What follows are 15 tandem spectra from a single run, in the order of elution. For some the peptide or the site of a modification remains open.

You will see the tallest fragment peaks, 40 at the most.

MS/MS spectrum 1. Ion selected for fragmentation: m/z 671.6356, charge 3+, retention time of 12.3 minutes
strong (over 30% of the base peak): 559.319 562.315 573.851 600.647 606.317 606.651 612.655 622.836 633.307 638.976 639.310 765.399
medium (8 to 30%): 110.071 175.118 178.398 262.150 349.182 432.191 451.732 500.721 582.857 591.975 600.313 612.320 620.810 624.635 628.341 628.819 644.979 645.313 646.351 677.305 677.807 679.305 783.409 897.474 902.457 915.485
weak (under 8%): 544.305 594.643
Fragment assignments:
| m/z | ion |
|---|---|
| 110.071 | Imm-H |
| 175.118 | y1 |
| 262.150 | y2 |
| 349.182 | y3 |
| 432.191 | y7 2+ |
| 451.732 | y8-H3PO4 2+ |
| 500.721 | y8 2+ |
| 559.319 | y5 |
| 562.315 | b3-H3PO4 |
| 628.341 | y6-H3PO4 |
| 638.976 | prec-H3PO4 3+ |
| 677.305 | y12 2+ |
| 677.807 | y12 2+ 13C |
| 765.399 | y7-H3PO4 |
| 902.457 | y8-H3PO4 |
| 915.485 | b7-H3PO4 |
Matches:
1) (tmtpro)-STS(ph)PAGQHHS(ph)PISSR - 75%
2) (tmtpro)-S(ph)TSPAGQHHS(ph)PISSR - 15%
3) (tmtpro)-ST(ph)SPAGQHHS(ph)PISSR - 10%

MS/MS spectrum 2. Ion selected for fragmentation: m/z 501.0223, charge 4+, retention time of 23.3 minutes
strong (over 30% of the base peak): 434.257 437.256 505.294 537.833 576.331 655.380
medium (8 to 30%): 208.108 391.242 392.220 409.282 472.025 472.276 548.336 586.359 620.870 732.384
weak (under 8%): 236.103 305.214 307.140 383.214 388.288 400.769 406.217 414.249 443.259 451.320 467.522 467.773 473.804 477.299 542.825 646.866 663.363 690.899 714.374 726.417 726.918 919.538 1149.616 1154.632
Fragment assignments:
| m/z | ion |
|---|---|
| 305.214 | intact tag |
| 391.242 | y8 3+ |
| 400.769 | y4-NH3 2+ |
| 409.282 | y4 2+ |
| 434.257 | b1 |
| 451.320 | y1 |
| 473.804 | y5 2+ |
| 477.299 | a2 |
| 505.294 | b2 |
| 537.833 | y7 2+ |
| 548.336 | a3 |
| 576.331 | b3 |
| 586.359 | y8 2+ |
| 620.870 | y9-H3PO4 2+ |
| 663.363 | b4 |
| 732.384 | b5-H3PO4 |
Matches:
1) (tmtpro)-EAASS(ph)PAGEPLRK(tmtpro) - 99%

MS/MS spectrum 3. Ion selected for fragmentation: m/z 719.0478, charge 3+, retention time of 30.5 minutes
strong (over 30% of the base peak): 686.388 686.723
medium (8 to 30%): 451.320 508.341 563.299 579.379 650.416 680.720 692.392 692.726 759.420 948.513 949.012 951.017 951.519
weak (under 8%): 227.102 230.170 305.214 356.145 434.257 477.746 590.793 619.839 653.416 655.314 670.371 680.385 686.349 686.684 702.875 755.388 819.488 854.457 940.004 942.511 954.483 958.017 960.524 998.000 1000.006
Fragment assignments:
| m/z | ion |
|---|---|
| 305.214 | intact tag |
| 434.257 | b1 |
| 451.320 | y1 |
| 619.839 | b8 2+ |
| 653.416 | y3 |
| 686.388 | prec-H3PO4 3+ |
| 686.723 | prec-H3PO4 3+ 13C |
| 702.875 | b10-H3PO4 2+ |
| 755.388 | b4 |
| 819.488 | y5-H3PO4 |
| 854.457 | b5 |
Matches:
1) (tmtpro)-ETGYVVERPS(ph)TTK(tmtpro) - 98%

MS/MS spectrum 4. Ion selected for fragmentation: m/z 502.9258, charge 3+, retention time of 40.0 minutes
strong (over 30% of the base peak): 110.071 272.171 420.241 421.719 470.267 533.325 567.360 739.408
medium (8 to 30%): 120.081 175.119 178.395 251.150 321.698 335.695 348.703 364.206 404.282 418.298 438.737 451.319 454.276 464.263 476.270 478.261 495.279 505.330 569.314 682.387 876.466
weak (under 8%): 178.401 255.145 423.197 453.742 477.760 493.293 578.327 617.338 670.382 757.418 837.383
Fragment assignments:
| m/z | ion |
|---|---|
| 110.071 | Imm-H |
| 175.119 | y1 |
| 251.150 | internal LH |
| 255.145 | y2-NH3 |
| 272.171 | y2 |
| 335.695 | b3 2+ |
| 364.206 | b4 2+ |
| 420.241 | b1 |
| 421.719 | b5 2+ |
| 423.197 | internal LHGD |
| 438.737 | y8-H3PO4 2+ |
| 454.276 | y4-H3PO4 |
| 470.267 | prec-H3PO4 3+ |
| 478.261 | b6 2+ |
| 495.279 | y9-H3PO4 2+ |
| 505.330 | a2 |
| 533.325 | b2 |
| 567.360 | y5-H3PO4 |
| 569.314 | b8-H3PO4 2+ |
| 670.382 | b3 |
| 682.387 | y6-H3PO4 |
| 739.408 | y7-H3PO4 |
| 837.383 | y7 |
| 876.466 | y8-H3PO4 |
Matches:
1) (tmtpro)-DLHGDLLS(ph)PR - 99%

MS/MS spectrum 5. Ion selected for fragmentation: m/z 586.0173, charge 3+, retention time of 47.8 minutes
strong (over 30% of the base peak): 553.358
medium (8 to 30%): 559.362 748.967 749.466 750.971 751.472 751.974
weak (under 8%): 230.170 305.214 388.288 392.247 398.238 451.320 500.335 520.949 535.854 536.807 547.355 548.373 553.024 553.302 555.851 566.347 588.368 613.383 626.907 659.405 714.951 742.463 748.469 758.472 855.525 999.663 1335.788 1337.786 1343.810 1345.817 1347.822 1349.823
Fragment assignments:
| m/z | ion |
|---|---|
| 305.214 | intact tag |
| 451.320 | y1 |
| 500.335 | y6 2+ |
| 535.854 | y7 2+ |
| 548.373 | y2 |
| 553.358 | prec-H3PO4 3+ |
| 555.851 | b8-H3PO4 2+ |
| 588.368 | b3-H3PO4 |
| 626.907 | y9-H3PO4 2+ |
| 659.405 | b4-H3PO4 |
| 855.525 | b6-H3PO4 |
| 999.663 | y6 |
Matches:
1) (tmtpro)-TIS(ph)APVVRPK(tmtpro) - 95%

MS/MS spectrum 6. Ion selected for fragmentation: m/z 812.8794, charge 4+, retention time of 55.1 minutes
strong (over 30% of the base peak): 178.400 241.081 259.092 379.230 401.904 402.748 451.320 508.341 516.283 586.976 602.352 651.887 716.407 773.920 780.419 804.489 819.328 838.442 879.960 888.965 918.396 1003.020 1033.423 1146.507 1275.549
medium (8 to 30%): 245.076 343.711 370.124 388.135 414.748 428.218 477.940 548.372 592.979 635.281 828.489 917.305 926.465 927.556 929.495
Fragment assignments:
| m/z | ion |
|---|---|
| 241.081 | internal EE-H2O |
| 245.076 | internal ED |
| 259.092 | internal EE |
| 401.904 | b5 3+ |
| 477.940 | b7 3+ |
| 516.283 | b8 3+ |
| 592.979 | b10 3+ |
| 602.352 | b5 2+ |
| 635.281 | y5 |
| 651.887 | b6 2+ |
| 716.407 | b7 2+ |
| 773.920 | b8 2+ |
| 819.328 | y7-H3PO4 |
| 838.442 | b9 2+ |
| 879.960 | b10-H2O 2+ |
| 888.965 | b10 2+ |
| 917.305 | y7 |
| 918.396 | y8-H3PO4 |
| 929.495 | b11-H2O 2+ |
| 1003.020 | b12 2+ |
| 1033.423 | y9-H3PO4 |
| 1146.507 | y10-H3PO4 |
| 1275.549 | y11-H3PO4 |
Matches:
1) (tmtpro)-HK(tmtpro)AEEVEDETVELDVS(ph)DEEMAR - 90%

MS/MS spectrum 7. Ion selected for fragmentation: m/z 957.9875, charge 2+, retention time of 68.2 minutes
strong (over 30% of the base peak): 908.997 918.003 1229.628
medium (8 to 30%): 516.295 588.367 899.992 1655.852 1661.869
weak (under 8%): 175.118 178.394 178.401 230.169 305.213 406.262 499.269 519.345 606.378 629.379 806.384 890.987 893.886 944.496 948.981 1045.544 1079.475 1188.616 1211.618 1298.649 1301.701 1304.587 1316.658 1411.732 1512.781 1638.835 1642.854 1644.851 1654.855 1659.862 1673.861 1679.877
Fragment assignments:
| m/z | ion |
|---|---|
| 175.118 | y1 |
| 305.213 | intact tag |
| 406.262 | b1 |
| 499.269 | y4-NH3 |
| 516.295 | y4 |
| 519.345 | b2 |
| 588.367 | b3-H3PO4 |
| 629.379 | y5 |
| 908.997 | prec-H3PO4 2+ |
| 944.496 | y8 |
| 948.981 | prec-H2O 2+ |
| 1045.544 | y9 |
| 1188.616 | b9-H3PO4 |
| 1211.618 | y11-H2O |
| 1229.628 | y11 |
| 1298.649 | y12-H3PO4 |
| 1301.701 | b10-H3PO4 |
| 1411.732 | y13-H3PO4 |
Matches:
1) (tmtpro)-TIS(ph)PSTSNNIPLMR - 95%

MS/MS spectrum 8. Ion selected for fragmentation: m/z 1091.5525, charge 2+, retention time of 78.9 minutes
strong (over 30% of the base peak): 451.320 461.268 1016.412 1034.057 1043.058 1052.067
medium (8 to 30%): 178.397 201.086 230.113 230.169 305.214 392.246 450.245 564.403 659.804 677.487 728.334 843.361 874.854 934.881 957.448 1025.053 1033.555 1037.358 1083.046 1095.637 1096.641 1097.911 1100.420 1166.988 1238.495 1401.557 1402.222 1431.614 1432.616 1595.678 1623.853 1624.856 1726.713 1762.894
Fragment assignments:
| m/z | ion |
|---|---|
| 305.214 | intact tag |
| 392.246 | b1 |
| 451.320 | y1 |
| 461.268 | b2-H3PO4 |
| 564.403 | y2 |
| 677.487 | y3 |
| 1083.046 | prec-NH3 2+ |
| 1095.637 | y7 |
| 1096.641 | y7 13C |
| 1623.853 | y12 |
Matches:
1) (tmtpro)-SS(ph)PQSTDTAMDLLK(tmtpro) - 90%

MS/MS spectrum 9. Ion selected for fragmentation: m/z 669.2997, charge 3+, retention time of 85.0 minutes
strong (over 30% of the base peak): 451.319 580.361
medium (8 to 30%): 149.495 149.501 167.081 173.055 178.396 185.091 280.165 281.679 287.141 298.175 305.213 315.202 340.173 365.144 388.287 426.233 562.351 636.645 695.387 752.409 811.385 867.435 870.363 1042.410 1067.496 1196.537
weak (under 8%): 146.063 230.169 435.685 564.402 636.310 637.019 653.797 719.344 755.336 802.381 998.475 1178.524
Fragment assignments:
| m/z | ion |
|---|---|
| 146.063 | a1 |
| 167.081 | internal PS-H2O |
| 173.055 | internal DG |
| 185.091 | internal PS |
| 280.165 | internal LPS-H2O |
| 281.679 | y2-H2O 2+ |
| 287.141 | b2 |
| 298.175 | internal LPS |
| 305.213 | intact tag |
| 426.233 | internal PSLQ |
| 451.319 | y1 |
| 562.351 | y2-H2O |
| 580.361 | y2 |
| 695.387 | y3 |
| 719.344 | y10-H3PO4 2+ |
| 752.409 | y4 |
| 811.385 | y12-H3PO4 2+ |
| 867.435 | y5 |
| 998.475 | y6 |
| 1067.496 | y7-H3PO4 |
| 1196.537 | y8-H3PO4 |
Matches:
1) (ac)-MLPSLQES(ph)MDGDEK(tmtpro) - 85%
2) (ac)-MLPS(ph)LQESMDGDEK(tmtpro) - 10%

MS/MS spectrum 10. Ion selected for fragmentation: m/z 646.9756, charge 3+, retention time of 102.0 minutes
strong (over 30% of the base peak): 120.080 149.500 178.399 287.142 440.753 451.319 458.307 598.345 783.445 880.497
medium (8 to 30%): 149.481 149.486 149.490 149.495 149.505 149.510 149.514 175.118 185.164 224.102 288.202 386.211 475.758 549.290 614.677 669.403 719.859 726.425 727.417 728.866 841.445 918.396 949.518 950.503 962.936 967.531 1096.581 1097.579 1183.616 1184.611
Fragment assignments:
| m/z | ion |
|---|---|
| 120.080 | Imm-F |
| 175.118 | y1 |
| 287.142 | b2 |
| 288.202 | y2 |
| 386.211 | b3 |
| 440.753 | y9 2+ |
| 458.307 | y4 |
| 475.758 | y10-NH3 2+ |
| 549.290 | y11-NH3 2+ |
| 669.403 | y6 |
| 726.425 | y7 |
| 783.445 | y8 |
| 880.497 | y9 |
| 949.518 | y10-H2O |
| 950.503 | y10-NH3 |
| 967.531 | y10 |
| 1096.581 | y11-H2O |
| 1097.579 | y11-NH3 |
| 1183.616 | y12-H3PO4 |
| 1184.611 | y12-H3PO4 13C |
Matches:
1) (ac)-MLVGSQS(ph)FSPGGPNGIIR - 40%
2) (ac)-MLVGSQSFS(ph)PGGPNGIIR - 30%
3) (ac)-MLVGS(ph)QSFSPGGPNGIIR - 30%

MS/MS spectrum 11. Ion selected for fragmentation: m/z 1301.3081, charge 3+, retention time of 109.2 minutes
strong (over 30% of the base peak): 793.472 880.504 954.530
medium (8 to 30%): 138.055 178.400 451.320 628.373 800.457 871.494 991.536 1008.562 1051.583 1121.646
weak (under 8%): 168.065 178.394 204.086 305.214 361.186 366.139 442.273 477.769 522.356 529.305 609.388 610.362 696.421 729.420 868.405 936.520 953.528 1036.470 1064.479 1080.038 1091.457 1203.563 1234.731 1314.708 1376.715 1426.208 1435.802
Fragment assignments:
| m/z | ion |
|---|---|
| 305.214 | intact tag |
| 442.273 | b1 |
| 451.320 | y1 |
| 477.769 | b7-H3PO4 2+ |
| 522.356 | y2 |
| 529.305 | b2 |
| 609.388 | y3 |
| 610.362 | b3-H2O |
| 628.373 | b3 |
| 696.421 | y4 |
| 729.420 | b4 |
| 793.472 | y5 |
| 800.457 | b5 |
| 871.494 | b6 |
| 880.504 | y6 |
| 954.530 | b7-H3PO4 |
| 991.536 | y7-NH3 |
| 1008.562 | y7 |
| 1051.583 | b8-H3PO4 |
| 1121.646 | y8 |
| 1234.731 | y9 |
| 1376.715 | y25-H3PO4 2+ |
| 1435.802 | y11 |
Matches:
1) (tmtpro)-HSVTAAT(ph)PPPS(ph)PTSGESGDLLSNLLQSPSSAK(tmtpro) - 55%
2) (tmtpro)-HSVTAAT(ph)PPPSPTSGES(ph)GDLLSNLLQSPSSAK(tmtpro) - 15%
3) (tmtpro)-HSVTAAT(ph)PPPSPTS(ph)GESGDLLSNLLQSPSSAK(tmtpro) - 15%
4) (tmtpro)-HSVTAAT(ph)PPPSPT(ph)SGESGDLLSNLLQSPSSAK(tmtpro) - 5%

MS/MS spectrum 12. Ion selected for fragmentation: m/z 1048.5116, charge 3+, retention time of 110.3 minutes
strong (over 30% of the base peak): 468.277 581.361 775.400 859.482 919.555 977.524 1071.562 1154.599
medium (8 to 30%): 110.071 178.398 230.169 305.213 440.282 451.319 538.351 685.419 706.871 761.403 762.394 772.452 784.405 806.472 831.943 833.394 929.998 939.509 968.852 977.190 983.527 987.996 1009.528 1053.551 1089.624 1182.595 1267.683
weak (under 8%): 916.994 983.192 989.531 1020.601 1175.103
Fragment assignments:
| m/z | ion |
|---|---|
| 110.071 | Imm-H |
| 305.213 | intact tag |
| 440.282 | a1 |
| 451.319 | y1 |
| 468.277 | b1 |
| 538.351 | y2 |
| 581.361 | b2 |
| 685.419 | y3 |
| 772.452 | y4 |
| 784.405 | b12-H3PO4 2+ |
| 806.472 | b5 |
| 833.394 | b12 2+ |
| 859.482 | y5 |
| 919.555 | b6 |
| 987.996 | b15-H3PO4 2+ |
| 1020.601 | b7 |
| 1053.551 | y7-H2O |
| 1071.562 | y7 |
| 1089.624 | b8-H3PO4 |
| 1154.599 | y8-H3PO4 |
| 1267.683 | y9-H3PO4 |
Matches:
1) (tmtpro)-YLPGAITS(ph)PDEHILT(ph)PDSSFSK(tmtpro) - 98%

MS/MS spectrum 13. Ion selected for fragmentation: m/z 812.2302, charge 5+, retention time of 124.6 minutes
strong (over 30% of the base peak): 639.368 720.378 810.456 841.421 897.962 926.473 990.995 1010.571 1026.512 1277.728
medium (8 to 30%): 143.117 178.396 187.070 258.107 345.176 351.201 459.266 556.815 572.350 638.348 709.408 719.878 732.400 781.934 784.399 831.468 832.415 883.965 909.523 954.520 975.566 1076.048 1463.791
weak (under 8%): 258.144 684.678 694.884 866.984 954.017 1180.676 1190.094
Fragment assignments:
| m/z | ion |
|---|---|
| 187.070 | internal EG |
| 258.107 | internal GEA |
| 258.144 | internal AVS |
| 345.176 | internal AVSS |
| 459.266 | y4 |
| 556.815 | b7 2+ |
| 572.350 | y5 |
| 638.348 | b8 2+ |
| 639.368 | y12 2+ |
| 694.884 | y13-H2O 2+ |
| 709.408 | y6 |
| 719.878 | b9 2+ |
| 732.400 | y14 2+ |
| 781.934 | y15 2+ |
| 784.399 | b10 2+ |
| 810.456 | y7 |
| 831.468 | y16 2+ |
| 832.415 | b12-H2O 2+ |
| 841.421 | b12 2+ |
| 866.984 | y17 2+ |
| 897.962 | b13 2+ |
| 909.523 | y8 |
| 926.473 | b14 2+ |
| 954.017 | y19 2+ |
| 954.520 | y19 2+ 13C |
| 975.566 | b6 |
| 990.995 | b15 2+ |
| 1010.571 | y9 |
| 1026.512 | b16 2+ |
| 1076.048 | b17 2+ |
| 1180.676 | y11 |
| 1277.728 | y12 |
| 1463.791 | y14 |
Matches:
1) (tmtpro)-ILTVEDHYYEGGIGEAVSSAVVGEPGITVTHLAVNR - 99%

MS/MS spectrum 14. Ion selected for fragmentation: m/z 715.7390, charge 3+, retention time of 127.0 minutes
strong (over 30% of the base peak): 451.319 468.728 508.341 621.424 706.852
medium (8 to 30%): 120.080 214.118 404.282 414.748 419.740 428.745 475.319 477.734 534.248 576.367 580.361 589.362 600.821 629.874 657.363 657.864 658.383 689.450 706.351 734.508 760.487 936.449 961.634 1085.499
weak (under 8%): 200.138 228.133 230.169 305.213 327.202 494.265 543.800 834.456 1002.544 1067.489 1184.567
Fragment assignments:
| m/z | ion |
|---|---|
| 200.138 | internal NL-CO |
| 214.118 | internal VN |
| 228.133 | internal NL |
| 305.213 | intact tag |
| 327.202 | internal VNL |
| 404.282 | b1 |
| 451.319 | y1 |
| 475.319 | b2 |
| 508.341 | y2 |
| 589.362 | b3 |
| 621.424 | y3 |
| 658.383 | b4-H3PO4 |
| 734.508 | y4 |
| 936.449 | b6-H2O |
| 961.634 | y6 |
| 1067.489 | b7-H2O |
| 1085.499 | b7 |
| 1184.567 | b8 |
Matches:
1) (tmtpro)-VANS(ph)PTMVNLLLGK(tmtpro) - 99%

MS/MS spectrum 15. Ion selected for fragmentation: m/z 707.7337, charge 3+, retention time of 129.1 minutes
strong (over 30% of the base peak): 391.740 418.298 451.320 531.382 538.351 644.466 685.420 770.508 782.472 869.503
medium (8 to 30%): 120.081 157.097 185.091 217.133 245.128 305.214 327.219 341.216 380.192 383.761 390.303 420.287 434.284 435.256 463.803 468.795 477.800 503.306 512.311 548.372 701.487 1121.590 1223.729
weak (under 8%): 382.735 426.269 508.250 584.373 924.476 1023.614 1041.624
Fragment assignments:
| m/z | ion |
|---|---|
| 120.081 | Imm-F |
| 157.097 | internal PS-CO |
| 185.091 | internal PS |
| 217.133 | internal PF-CO |
| 245.128 | internal PF |
| 305.214 | intact tag |
| 382.735 | y4-H2O 2+ |
| 390.303 | a1 |
| 391.740 | y4 2+ |
| 418.298 | b1 |
| 435.256 | y5 2+ |
| 451.320 | y1 |
| 531.382 | b2 |
| 538.351 | y2 |
| 644.466 | b3 |
| 685.420 | y3 |
| 701.487 | b4 |
| 770.508 | b5-H3PO4 |
| 782.472 | y4 |
| 869.503 | y5 |
| 1041.624 | b8-H3PO4 |
| 1121.590 | b8-H2O |
Matches:
1) (tmtpro)-LLLGS(ph)PSSLSPFSK(tmtpro) - 99%

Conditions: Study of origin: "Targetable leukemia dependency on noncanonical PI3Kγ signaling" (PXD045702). Sample origin: Homo sapiens. Sample details: extract: phosphopeptide enrichment (Fe-NTA). Enzymatic digestion was performed using trypsin. The fragmentation method was HCD, and the measurements were made on Orbitrap Fusion Lumos.